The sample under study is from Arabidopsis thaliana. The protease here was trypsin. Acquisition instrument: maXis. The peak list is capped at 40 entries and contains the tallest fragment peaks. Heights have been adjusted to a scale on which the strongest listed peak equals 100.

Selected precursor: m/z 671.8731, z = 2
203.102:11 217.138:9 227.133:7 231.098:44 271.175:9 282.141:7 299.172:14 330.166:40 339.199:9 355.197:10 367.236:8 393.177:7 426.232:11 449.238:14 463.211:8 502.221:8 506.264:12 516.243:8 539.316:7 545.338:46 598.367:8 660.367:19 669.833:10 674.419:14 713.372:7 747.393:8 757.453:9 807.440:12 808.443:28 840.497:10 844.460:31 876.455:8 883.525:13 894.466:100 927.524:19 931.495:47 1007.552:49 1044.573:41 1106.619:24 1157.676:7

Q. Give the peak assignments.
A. 271.175 (a3), 282.141 (b3-NH3), 299.172 (b3), 393.177 (y3), 426.232 (int. SPIQ), 506.264 (y4), 747.393 (y6), 844.460 (y7), 931.495 (y8), 1044.573 (y9), 1157.676 (y10)

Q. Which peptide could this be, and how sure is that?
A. ANILSPIQLMDK (near certain)

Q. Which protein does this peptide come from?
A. AP-4 complex subunit sigma (At2g19790, O82201), residues 130 to 141 (shared; other genes: 1).

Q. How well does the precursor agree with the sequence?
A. m/z calculated: 671.8736. Resulting error: -0.7 ppm.

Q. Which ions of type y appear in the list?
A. y3, y4, y6, y7, y8, y9 and y10.

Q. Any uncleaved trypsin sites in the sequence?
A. No.